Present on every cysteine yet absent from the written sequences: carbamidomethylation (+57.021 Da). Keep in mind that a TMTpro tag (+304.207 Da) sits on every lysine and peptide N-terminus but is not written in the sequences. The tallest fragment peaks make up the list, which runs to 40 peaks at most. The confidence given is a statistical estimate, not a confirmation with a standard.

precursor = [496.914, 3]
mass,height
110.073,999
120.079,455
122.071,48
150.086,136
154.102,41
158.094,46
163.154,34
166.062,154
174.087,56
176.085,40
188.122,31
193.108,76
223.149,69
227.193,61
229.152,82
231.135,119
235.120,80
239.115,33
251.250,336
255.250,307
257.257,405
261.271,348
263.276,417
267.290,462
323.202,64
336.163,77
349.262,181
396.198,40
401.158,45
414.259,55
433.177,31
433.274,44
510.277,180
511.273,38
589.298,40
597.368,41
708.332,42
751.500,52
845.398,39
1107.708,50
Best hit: AGFHM(ox)DPHTR
Posterior probability: 60%
Also possible: another sequence or form, 40%
Ions assigned:
110.07: H immonium
120.08: F immonium
158.09: y1-NH3
396.20: y3-NH3
433.27: b2
510.28: y4
845.40: y7-CH4SO

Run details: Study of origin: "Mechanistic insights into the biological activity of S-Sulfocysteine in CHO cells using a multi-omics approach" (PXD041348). The biological material was derived from Cricetulus griseus. The sample: run type: fraction series; strain: CHO-K1 GS; material: cells; extract: tryptic peptides, high pH reversed-phase fraction; fraction: fraction 3. Protease: trypsin. Instrument of acquisition: timsTOF Pro.